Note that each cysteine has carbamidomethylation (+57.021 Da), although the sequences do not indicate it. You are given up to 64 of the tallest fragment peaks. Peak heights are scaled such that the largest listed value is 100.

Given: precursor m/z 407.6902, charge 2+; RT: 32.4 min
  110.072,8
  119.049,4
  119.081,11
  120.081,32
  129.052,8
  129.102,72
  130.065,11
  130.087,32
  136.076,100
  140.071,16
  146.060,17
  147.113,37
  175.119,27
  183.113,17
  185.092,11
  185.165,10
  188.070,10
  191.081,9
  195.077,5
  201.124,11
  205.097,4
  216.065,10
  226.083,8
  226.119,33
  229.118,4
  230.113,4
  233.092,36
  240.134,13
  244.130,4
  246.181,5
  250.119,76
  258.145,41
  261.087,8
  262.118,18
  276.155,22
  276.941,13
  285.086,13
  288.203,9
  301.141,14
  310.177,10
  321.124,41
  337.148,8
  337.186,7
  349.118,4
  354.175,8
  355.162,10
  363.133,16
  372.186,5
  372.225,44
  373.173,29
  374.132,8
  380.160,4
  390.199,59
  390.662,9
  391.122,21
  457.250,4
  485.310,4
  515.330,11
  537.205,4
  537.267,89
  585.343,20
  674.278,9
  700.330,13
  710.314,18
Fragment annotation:
mz,ion
147.11,y1 +K
276.16,y2 +E
390.20,y3 +N
537.27,y4 +F
700.33,y5 +Y
129.10,y1-H2O
130.09,y1-NH3
258.15,y2-H2O
372.19,y3-H2O
373.17,y3-NH3
250.12,a2
262.12,internal FN
120.08,F immonium
136.08,Y immonium
Suggested sequence: [Carbamyl]-AYFNEK [0.99]
Theoretical neutral mass: 813.3657 Da
Precursor mass error: +0.2 ppm
Matched intensity: 50%
Bonds covered: 5 of 5
Taxon: Homo sapiens
Observed mass: 813.366 Da

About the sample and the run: The sample is from Homo sapiens. Proteolysis was carried out with trypsin. Ions fragmented via HCD.